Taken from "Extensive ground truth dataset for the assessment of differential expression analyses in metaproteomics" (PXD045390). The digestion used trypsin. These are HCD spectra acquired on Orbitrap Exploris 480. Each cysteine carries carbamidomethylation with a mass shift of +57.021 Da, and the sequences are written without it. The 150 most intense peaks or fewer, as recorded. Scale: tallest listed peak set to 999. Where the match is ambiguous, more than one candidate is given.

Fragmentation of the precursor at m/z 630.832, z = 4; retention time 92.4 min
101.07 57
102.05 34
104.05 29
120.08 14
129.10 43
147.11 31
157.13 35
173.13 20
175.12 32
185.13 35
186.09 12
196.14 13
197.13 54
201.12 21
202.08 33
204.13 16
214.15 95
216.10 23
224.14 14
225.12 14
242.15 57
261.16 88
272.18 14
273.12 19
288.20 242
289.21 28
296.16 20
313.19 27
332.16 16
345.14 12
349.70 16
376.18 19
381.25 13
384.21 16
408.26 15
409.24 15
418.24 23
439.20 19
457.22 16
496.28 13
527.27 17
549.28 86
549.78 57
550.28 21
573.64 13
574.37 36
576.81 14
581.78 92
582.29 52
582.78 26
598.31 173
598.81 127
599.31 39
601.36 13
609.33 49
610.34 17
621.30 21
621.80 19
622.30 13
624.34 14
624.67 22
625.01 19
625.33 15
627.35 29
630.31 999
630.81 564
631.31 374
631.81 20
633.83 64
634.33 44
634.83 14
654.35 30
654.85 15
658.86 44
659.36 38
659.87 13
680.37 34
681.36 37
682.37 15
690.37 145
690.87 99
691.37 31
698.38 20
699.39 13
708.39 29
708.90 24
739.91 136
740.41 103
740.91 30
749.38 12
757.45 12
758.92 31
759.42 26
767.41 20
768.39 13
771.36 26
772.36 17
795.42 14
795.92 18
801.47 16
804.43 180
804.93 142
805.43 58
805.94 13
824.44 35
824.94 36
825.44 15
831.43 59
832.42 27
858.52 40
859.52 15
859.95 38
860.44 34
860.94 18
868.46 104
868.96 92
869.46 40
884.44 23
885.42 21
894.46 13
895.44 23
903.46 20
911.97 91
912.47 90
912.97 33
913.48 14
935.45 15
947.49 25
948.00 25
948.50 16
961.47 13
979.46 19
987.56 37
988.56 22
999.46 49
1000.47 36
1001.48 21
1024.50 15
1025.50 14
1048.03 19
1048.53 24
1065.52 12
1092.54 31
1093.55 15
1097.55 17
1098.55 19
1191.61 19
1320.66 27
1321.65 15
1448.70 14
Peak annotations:
175.12,y1
288.20,y2
527.27,y8²⁺
576.81,y9²⁺
633.83,y10²⁺
690.37,y11²⁺
739.91,y12²⁺
804.43,y13²⁺
868.46,y14²⁺
911.97,y15²⁺
947.49,y16²⁺
1048.03,y18²⁺
242.15,b2
313.19,b3
627.35,b6
698.38,b7
795.42,y13-H2O²⁺
795.92,y13-NH3²⁺
859.95,y14-NH3²⁺
903.46,y15-NH3²⁺
224.14,b2-H2O
225.12,b2-NH3
296.16,b3-NH3
408.26,b4-H2O
409.24,b4-NH3
496.28,b5-NH3
609.33,b6-H2O
680.37,b7-H2O
681.36,b7-NH3
767.41,b8-H2O
768.39,b8-NH3
1024.50,b10-H2O
101.07,a1
214.15,a2
157.13,int LA-CO
173.13,int LS-CO
185.13,int LA
186.09,int NA
201.12,int LS
202.08,int SN
216.10,int SQ
273.12,int SNA
345.14,int SQE
102.05,Imm-E
289.21,y2 iso1
610.34,b6-H2O iso1
634.33,y10²⁺ iso1
634.83,y10²⁺ iso2
682.37,b7-NH3 iso1
690.87,y11²⁺ iso1
691.37,y11²⁺ iso2
699.39,b7 iso1
740.41,y12²⁺ iso1
740.91,y12²⁺ iso2
804.93,y13²⁺ iso1
805.43,y13²⁺ iso2
805.94,y13²⁺ iso3
860.44,y14-NH3²⁺ iso1
860.94,y14-NH3²⁺ iso2
868.96,y14²⁺ iso1
869.46,y14²⁺ iso2
912.47,y15²⁺ iso1
912.97,y15²⁺ iso2
948.00,y16²⁺ iso1
948.50,y16²⁺ iso2
1025.50,b10-H2O iso1
1048.53,y18²⁺ iso1
Putative peptide: QLALSNASQEVINVHDRIEDLR (prob. 99%)
Formula: C106H178N34O37; Matched intensity: 41%; Residues the ladder does not order: Q1-L2, S5-N6, H15-D20